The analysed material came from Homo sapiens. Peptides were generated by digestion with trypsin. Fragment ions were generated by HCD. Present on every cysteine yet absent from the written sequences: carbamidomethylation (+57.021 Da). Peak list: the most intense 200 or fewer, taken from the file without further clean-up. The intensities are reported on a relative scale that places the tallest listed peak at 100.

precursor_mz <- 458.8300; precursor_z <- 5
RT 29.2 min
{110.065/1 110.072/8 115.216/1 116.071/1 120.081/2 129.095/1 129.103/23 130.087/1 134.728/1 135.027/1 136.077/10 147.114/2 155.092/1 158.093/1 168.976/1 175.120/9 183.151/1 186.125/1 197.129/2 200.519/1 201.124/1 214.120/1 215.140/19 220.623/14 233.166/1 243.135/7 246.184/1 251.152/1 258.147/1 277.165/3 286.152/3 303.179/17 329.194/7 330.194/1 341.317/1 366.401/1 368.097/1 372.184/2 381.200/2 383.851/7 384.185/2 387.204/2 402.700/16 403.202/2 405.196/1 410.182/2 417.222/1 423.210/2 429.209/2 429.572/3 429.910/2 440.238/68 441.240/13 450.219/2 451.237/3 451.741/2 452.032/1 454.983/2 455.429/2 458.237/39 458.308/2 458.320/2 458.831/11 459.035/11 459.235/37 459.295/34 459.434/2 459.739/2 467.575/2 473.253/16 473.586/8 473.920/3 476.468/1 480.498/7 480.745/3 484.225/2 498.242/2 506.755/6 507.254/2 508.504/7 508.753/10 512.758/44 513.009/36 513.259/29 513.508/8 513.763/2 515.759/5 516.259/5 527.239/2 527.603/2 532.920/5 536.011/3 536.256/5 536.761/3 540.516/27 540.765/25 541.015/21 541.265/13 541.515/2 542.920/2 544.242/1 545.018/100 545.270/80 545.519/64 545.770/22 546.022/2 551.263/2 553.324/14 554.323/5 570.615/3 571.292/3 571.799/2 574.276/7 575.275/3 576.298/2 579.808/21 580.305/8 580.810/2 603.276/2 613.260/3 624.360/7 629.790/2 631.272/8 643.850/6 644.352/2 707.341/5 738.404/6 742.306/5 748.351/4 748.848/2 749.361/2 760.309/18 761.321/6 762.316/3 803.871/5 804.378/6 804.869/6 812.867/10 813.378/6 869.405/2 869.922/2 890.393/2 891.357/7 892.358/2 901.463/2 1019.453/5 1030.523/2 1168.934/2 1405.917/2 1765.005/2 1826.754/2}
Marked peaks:
y1+: 175.120
y2+: 303.179
y3+: 440.238
y3++: 220.623
y4+: 553.324
y4++: 277.165
y5+: 624.360
y6+: 738.404
y7+: 901.463
y7++: 451.237
y8+: 1030.523
y8++: 515.759
y9++: 579.808
y10++: 643.850
y10+++: 429.572
y11+++: 473.253
b2+: 243.135
b14++: 869.405
y1-NH3+: 158.093
y2-NH3+: 286.152
y3-NH3+: 423.210
y8-H2O++: 506.755
y9-NH3++: 571.292
a2+: 215.140
precursor-NH3^5: 455.429
precursor^5: 458.831
int. LH: 251.152
int. KE: 258.147
int. EERE: 544.242
H immonium: 110.072
Y immonium: 136.077
y10+++ isotope: 429.910
y3+ isotope: 441.240
y7++ isotope: 451.741
precursor^5 isotope: 459.035
y11+++ isotope: 473.586
y11+++ 2nd isotope: 473.920
y8-H2O++ isotope: 507.254
y8++ isotope: 516.259
y4+ isotope: 554.323
y9++ isotope: 580.305
y9++ 2nd isotope: 580.810
y10++ isotope: 644.352
Putative peptide: LEERESEMKKEYNALHQR
Chance of being right: 0.90
Mods: none | Chemical formula: C96H156N30O33S | Calculated monoisotopic mass: 2289.1172 Da | Precursor error: -1.6 ppm | Explained intensity: 28% | Precursor neutral mass: 2289.114 Da | Order not shown by the fragments: L1-E2, E3-E7